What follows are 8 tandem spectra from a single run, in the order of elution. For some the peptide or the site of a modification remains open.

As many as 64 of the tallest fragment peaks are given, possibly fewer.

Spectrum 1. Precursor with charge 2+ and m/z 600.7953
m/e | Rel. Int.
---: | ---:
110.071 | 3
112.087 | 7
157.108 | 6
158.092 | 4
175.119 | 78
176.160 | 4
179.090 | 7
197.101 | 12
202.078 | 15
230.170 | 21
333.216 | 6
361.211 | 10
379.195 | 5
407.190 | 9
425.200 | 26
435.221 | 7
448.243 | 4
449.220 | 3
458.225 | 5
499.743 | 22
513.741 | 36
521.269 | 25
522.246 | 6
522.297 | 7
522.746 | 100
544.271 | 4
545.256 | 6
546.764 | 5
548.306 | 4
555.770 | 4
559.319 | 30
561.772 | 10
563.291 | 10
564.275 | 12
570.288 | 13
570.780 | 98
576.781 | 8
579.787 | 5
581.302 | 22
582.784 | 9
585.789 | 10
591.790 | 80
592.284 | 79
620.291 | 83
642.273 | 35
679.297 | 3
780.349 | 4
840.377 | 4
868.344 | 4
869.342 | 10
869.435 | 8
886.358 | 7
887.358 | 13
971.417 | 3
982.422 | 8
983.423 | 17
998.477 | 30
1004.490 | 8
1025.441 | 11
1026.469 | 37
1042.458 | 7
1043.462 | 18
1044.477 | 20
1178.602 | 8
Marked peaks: y(1) at 175.119; y(5) at 559.319; y(8) at 840.377; b(1) at 361.211; b(2) at 448.243; b(4) at 642.273; b(8) at 1026.469; y(1)-H2O at 157.108; y(1)-NH3 at 158.092; y(6)-NH3 at 679.297; b(6)-H2O at 780.349; a(1) at 333.216; a(8) at 998.477; precursor-H2O++ at 591.790; precursor-NH3++ at 592.284; immonium R-NH3 at 112.087; intact tag at 230.170
Rank 1: (+229.16)-MSGDVGVER, carrying a sodium ion in place of a proton (+21.982 Da) at an undetermined site
Confidence in the match: very likely

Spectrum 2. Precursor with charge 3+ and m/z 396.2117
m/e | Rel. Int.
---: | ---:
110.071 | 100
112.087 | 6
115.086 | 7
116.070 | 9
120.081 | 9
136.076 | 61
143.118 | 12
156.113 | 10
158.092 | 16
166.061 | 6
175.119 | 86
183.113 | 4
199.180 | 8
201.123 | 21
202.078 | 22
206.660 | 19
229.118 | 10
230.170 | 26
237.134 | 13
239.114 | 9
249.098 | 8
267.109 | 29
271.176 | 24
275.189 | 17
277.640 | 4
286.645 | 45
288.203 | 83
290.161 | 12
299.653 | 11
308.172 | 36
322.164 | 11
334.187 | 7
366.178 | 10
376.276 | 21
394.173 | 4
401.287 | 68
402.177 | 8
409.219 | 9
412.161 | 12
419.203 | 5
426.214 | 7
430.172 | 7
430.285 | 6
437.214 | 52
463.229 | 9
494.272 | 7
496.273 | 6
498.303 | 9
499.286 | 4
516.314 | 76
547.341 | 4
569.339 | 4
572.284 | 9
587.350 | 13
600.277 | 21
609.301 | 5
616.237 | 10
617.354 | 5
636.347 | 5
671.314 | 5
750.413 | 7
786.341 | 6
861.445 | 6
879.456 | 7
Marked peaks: y(1) at 175.119; y(2) at 288.203; y(3) at 401.287; y(4) at 516.314; y(5) at 587.350; y(6) at 750.413; y(7) at 879.456; b(3) at 308.172; b(4) at 437.214; b(5) at 600.277; b(6) at 671.314; b(7) at 786.341; y(1)-NH3 at 158.092; y(2)-NH3 at 271.176; y(4)-H2O at 498.303; y(4)-NH3 at 499.286; y(5)-H2O at 569.339; y(7)-H2O at 861.445; b(3)-H2O at 290.161; b(4)-H2O at 419.203; a(2) at 143.118; a(4) at 409.219; a(5) at 572.284; int. DL-CO at 201.123; int. DL at 229.118; int. VH at 237.134; int. HE-CO at 239.114; int. HE-H2O at 249.098; int. HE at 267.109; int. VHE at 366.178; int. HEY-H2O at 412.161; int. HEY at 430.172; immonium H at 110.071; immonium R-NH3 at 112.087; immonium Y at 136.076
Rank 1: AVHEYADLLR
Confidence in the match: near certain
Mods: none | Cleavages seen: 7 of 9 | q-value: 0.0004 | Residues the ladder does not order: A1-H3

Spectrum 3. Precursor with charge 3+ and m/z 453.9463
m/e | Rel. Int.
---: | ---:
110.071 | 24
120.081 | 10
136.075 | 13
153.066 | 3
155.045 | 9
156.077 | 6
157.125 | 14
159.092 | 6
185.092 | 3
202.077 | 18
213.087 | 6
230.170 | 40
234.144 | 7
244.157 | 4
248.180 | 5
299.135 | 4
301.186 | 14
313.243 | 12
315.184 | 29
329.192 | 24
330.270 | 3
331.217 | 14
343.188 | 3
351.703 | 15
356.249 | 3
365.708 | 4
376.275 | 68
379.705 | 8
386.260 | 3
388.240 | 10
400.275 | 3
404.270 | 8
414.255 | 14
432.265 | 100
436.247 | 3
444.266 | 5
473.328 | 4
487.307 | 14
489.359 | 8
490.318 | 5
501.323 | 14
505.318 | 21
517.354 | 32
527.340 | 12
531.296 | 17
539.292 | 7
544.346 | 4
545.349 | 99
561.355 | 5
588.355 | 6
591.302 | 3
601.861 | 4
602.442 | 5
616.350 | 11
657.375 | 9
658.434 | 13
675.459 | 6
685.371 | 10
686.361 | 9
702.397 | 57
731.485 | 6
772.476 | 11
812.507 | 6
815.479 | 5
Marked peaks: y(1) at 376.275; y(2) at 505.318; y(3) at 588.355; y(4) at 702.397; y(4)++ at 351.703; y(5) at 815.479; b(1) at 331.217; b(2) at 432.265; b(3) at 545.349; b(4) at 658.434; b(5) at 772.476; y(2)-H2O at 487.307; y(2)-H2O++ at 244.157; y(4)-NH3 at 685.371; y(4)-NH3++ at 343.188; b(2)-H2O at 414.255; b(3)-H2O at 527.340; a(2) at 404.270; a(3) at 517.354; int. T(-18.01)E-CO at 185.092; int. T(-18.01)E at 213.087; intact tag at 230.170
Rank 1: (+229.16)-TTIINT(-18.01)EK(+229.16)
Confidence in the match: very likely
Mods: a TMT 6/10/11-plex tag on the N-terminus, dehydration on T6 and a TMT 6/10/11-plex tag on K8 | Cleavages seen: 7 of 7 | Residues the ladder does not order: none

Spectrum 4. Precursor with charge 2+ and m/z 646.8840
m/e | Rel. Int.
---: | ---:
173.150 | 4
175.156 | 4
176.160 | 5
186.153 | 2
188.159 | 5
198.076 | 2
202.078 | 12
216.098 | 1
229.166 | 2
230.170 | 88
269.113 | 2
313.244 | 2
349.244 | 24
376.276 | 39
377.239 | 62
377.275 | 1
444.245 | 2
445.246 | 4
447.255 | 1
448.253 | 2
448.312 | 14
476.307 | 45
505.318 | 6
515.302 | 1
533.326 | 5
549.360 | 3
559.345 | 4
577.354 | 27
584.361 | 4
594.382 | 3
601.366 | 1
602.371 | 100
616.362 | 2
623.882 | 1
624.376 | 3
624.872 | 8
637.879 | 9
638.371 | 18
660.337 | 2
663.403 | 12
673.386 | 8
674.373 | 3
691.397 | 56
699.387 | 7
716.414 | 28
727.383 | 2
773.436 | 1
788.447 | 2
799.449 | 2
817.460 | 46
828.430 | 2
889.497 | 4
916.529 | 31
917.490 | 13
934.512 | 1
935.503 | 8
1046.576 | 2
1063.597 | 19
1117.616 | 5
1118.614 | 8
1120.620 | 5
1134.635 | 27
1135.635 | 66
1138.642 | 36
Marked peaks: y(1) at 376.276; y(2) at 505.318; y(3) at 602.371; y(4) at 716.414; y(5) at 817.460; y(6) at 916.529; b(1) at 377.239; b(2) at 476.307; b(3) at 577.354; b(4) at 691.397; b(5) at 788.447; b(6) at 917.490; y(3)-H2O at 584.361; y(4)-NH3 at 699.387; y(5)-H2O at 799.449; b(3)-H2O at 559.345; b(4)-H2O at 673.386; b(4)-NH3 at 674.373; a(1) at 349.244; a(2) at 448.312; a(3) at 549.360; a(4) at 663.403; a(6) at 889.497; precursor-H2O++ at 637.879; precursor-NH3++ at 638.371; int. TN at 216.098; intact tag at 230.170
Rank 1: (+229.16)-FVTNPEK(+229.16)
Confidence in the match: near certain
Mods: a TMT 6/10/11-plex tag on the N-terminus and a TMT 6/10/11-plex tag on K7 | Cleavages seen: 6 of 6 | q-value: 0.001 | Residues the ladder does not order: none

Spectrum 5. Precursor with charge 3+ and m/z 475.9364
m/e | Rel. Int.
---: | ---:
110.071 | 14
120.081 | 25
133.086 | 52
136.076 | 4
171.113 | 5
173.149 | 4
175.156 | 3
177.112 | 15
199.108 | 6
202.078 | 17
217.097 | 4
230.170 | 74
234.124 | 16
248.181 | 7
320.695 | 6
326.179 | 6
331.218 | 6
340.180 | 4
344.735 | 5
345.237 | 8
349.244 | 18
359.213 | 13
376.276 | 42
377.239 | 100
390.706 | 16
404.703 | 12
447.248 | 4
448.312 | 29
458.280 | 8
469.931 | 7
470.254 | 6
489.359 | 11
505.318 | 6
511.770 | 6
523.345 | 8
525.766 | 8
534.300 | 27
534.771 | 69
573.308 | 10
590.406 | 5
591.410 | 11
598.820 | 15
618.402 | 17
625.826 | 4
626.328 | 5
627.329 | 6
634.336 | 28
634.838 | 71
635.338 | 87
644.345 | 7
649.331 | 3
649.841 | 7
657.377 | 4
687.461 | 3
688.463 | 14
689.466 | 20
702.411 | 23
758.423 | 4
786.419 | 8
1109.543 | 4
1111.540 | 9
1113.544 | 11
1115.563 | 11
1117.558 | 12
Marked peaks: y(1) at 376.276; y(2) at 505.318; y(3) at 618.402; y(7)++ at 534.300; b(1) at 359.213; b(2) at 458.280; b(4) at 657.377; a(1) at 331.218; precursor-H2O+++ at 469.931; intact tag at 230.170
Rank 1: (+229.16)-EVAQELEK(+229.16), carrying a sodium ion in place of a proton (+21.982 Da) at an undetermined site
Confidence in the match: toss-up

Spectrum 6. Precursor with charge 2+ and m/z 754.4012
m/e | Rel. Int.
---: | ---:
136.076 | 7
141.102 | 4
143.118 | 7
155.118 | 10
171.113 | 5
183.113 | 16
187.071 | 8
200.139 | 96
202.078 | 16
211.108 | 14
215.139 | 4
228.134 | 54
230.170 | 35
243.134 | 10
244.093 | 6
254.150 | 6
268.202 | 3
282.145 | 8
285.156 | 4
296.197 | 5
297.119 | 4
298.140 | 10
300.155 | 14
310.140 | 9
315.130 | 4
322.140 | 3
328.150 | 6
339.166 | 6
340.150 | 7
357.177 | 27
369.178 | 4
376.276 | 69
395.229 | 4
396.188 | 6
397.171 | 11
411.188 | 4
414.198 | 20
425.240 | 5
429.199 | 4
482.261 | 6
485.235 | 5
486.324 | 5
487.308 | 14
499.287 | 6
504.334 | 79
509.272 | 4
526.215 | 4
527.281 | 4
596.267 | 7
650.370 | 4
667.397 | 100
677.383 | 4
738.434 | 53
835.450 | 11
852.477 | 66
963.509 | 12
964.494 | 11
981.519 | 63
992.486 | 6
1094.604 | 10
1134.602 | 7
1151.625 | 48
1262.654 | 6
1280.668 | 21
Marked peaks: y(1) at 376.276; y(2) at 504.334; y(3) at 667.397; y(4) at 738.434; y(5) at 852.477; y(6) at 981.519; y(7) at 1094.604; y(8) at 1151.625; y(9) at 1280.668; b(2) at 228.134; b(3) at 357.177; b(4) at 414.198; b(5) at 527.281; y(2)-H2O at 486.324; y(2)-NH3 at 487.308; y(3)-NH3 at 650.370; y(5)-NH3 at 835.450; y(6)-H2O at 963.509; y(6)-NH3 at 964.494; y(6)-H2O++ at 482.261; y(8)-NH3 at 1134.602; y(9)-H2O at 1262.654; b(2)-NH3 at 211.108; b(3)-H2O at 339.166; b(3)-NH3 at 340.150; b(4)-H2O at 396.188; b(4)-NH3 at 397.171; b(5)-H2O at 509.272; a(2) at 200.139; a(5) at 499.287; int. GL-CO at 143.118; int. GL at 171.113; int. EG at 187.071; int. LE-CO at 215.139; int. LE at 243.134; int. EN at 244.093; int. LEG-H2O at 282.145; int. ENA-H2O at 297.119; int. LEG at 300.155; int. ENA at 315.130; int. EGLE at 429.199; immonium Y at 136.076; intact tag at 230.170
Rank 1: NLEGLENAYQK(+229.16)
Confidence in the match: near certain
Mods: a TMT 6/10/11-plex tag on K11 | Cleavages seen: 9 of 10 | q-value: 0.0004 | From protein: Alanine--tRNA ligase (alaS, A0AAD0Z382) | Residues the ladder does not order: N1-L2

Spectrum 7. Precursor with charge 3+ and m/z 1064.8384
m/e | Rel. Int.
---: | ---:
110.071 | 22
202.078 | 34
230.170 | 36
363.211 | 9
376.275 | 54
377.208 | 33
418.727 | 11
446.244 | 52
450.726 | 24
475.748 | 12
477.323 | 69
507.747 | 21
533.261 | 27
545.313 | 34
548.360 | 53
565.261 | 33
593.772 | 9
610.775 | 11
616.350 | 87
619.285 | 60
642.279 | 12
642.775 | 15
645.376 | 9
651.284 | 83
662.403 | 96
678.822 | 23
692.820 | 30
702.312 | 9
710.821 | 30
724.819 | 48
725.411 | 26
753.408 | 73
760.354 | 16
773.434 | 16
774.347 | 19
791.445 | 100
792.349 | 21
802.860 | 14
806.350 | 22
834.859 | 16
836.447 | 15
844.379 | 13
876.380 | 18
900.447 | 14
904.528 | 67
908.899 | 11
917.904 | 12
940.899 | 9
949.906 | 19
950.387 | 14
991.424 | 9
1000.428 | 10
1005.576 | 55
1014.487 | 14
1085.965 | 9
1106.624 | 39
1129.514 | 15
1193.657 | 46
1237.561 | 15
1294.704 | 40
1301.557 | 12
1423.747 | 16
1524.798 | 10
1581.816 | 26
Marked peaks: y(1) at 376.275; y(2) at 477.323; y(3) at 548.360; y(4) at 662.403; y(5) at 791.445; y(6) at 904.528; y(7) at 1005.576; y(8) at 1106.624; y(9) at 1193.657; y(10) at 1294.704; y(11) at 1423.747; y(12) at 1524.798; y(13) at 1581.816; b(2) at 446.244; b(3) at 545.313; b(4) at 616.350; b(5) at 753.408; b(5)++ at 377.208; b(6) at 900.447; b(6)++ at 450.726; b(7) at 1014.487; b(7)++ at 507.747; b(8) at 1129.514; b(8)++ at 565.261; b(9)++ at 593.772; b(10) at 1301.557; b(10)++ at 651.284; b(11)++ at 724.819; b(12)++ at 806.350; b(13)++ at 834.859; b(15)++ at 949.906; b(16)++ at 1000.428; y(4)-NH3 at 645.376; y(5)-H2O at 773.434; b(6)-CH4SO at 836.447; b(10)-CH4SO at 1237.561; b(10)-H2O++ at 642.279; b(10)-NH3++ at 642.775; b(14)-H2O++ at 876.380; b(15)-H2O++ at 940.899; b(16)-H2O++ at 991.424; b(18)-NH3++ at 1085.965; a(5) at 725.411; immonium H at 110.071; intact tag at 230.170
Rank 1: (+229.16)-TDVAHM(+15.99)NN(+0.98)GDFYGTETSTTLENATK(+229.16)
Confidence in the match: near certain
Mods: a TMT 6/10/11-plex tag on the N-terminus, oxidation on M6, deamidation on N8 and a TMT 6/10/11-plex tag on K25 | Cleavages seen: 23 of 24 | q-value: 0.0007 | Residues the ladder does not order: T1-D2

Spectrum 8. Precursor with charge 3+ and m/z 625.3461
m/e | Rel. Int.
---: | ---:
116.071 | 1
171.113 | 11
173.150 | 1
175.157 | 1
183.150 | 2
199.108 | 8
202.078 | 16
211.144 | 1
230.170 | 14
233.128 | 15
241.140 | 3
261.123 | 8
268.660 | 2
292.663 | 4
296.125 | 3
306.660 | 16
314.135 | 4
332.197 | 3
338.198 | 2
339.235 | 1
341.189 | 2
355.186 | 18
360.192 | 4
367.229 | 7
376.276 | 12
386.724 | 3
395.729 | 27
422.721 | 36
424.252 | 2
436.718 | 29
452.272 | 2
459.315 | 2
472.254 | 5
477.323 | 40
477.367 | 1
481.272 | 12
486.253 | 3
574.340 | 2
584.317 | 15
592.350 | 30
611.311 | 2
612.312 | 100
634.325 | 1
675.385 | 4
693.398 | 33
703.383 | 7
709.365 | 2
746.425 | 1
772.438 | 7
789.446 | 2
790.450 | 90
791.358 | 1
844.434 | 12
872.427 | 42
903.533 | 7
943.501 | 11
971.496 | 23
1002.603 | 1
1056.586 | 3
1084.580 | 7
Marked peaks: y(1) at 376.276; y(2) at 477.323; y(3) at 592.350; y(4) at 693.398; y(5) at 790.450; y(5)++ at 395.729; y(6) at 903.533; y(6)++ at 452.272; y(7) at 1002.603; b(1) at 367.229; b(2) at 424.252; b(3) at 481.272; b(3)++ at 241.140; b(4) at 612.312; b(4)++ at 306.660; b(5) at 709.365; b(5)++ at 355.186; b(6) at 872.427; b(6)++ at 436.718; b(7) at 971.496; b(7)++ at 486.253; b(8) at 1084.580; y(2)-H2O at 459.315; y(3)-H2O at 574.340; y(4)-H2O at 675.385; y(4)-H2O++ at 338.198; y(5)-H2O at 772.438; y(5)-H2O++ at 386.724; a(1) at 339.235; a(4) at 584.317; a(6) at 844.434; a(7) at 943.501; a(8) at 1056.586; int. PT-CO at 171.113; int. LP-CO at 183.150; int. PT at 199.108; int. LP at 211.144; int. PY-CO at 233.128; int. PY at 261.123; int. PTD-H2O at 296.125; int. PTD at 314.135; int. PYV at 360.192; intact tag at 230.170
Rank 1: (+229.16)-HGGMPYVLPTDTK(+229.16)
Confidence in the match: near certain
Mods: a TMT 6/10/11-plex tag on the N-terminus and a TMT 6/10/11-plex tag on K13 | Cleavages seen: 12 of 12 | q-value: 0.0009 | Residues the ladder does not order: none

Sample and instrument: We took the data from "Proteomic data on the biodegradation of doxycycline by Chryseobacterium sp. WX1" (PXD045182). The sample derives from Chryseobacterium sp. P567. Cells lysed in 8 M urea/1% SDS with sonication, BCA quantified, reduced, alkylated, digested; peptides TMT-labelled, pooled, fractionated by high-pH C18 UPLC; fractions analysed on Orbitrap Exploris 480. Sample conditions: strain: WX1; material: cells; time: 24 h; medium: doxycycline degradation medium. Proteins were cut into peptides with trypsin. Run on Orbitrap Exploris 480, fragmented with HCD.